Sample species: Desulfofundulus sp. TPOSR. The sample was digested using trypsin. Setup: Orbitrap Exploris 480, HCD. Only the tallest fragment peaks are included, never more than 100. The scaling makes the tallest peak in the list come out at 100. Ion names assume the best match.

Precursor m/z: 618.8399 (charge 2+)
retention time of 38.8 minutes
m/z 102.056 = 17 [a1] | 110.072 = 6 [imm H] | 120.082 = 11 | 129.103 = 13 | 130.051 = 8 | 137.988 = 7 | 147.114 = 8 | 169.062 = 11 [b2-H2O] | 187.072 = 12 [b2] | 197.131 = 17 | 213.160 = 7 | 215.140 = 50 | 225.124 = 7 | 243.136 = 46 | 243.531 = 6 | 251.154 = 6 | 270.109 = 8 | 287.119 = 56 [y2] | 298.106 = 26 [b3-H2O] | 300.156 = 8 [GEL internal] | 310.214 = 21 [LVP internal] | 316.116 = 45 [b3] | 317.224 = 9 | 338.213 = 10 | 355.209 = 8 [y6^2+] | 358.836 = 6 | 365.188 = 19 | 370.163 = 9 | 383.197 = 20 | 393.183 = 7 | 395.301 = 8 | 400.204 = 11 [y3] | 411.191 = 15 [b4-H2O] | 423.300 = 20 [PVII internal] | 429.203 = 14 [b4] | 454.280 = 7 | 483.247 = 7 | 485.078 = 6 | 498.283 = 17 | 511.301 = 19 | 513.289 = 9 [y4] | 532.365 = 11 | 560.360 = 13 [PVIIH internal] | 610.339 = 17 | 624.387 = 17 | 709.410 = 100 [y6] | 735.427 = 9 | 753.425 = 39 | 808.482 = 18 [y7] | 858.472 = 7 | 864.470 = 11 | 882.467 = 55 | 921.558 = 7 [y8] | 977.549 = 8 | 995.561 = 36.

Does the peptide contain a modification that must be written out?
No modification to report.

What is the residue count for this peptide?
11 amino acid residues.

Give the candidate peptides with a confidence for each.
EGELVPVIIHM
Probability correct: 0.99

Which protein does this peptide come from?
Bacillopeptidase F (SAMN02745219_03208, A0A1M6LPT4, Desulfofundulus thermosubterraneus), residues 75 to 85.

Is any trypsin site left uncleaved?
No.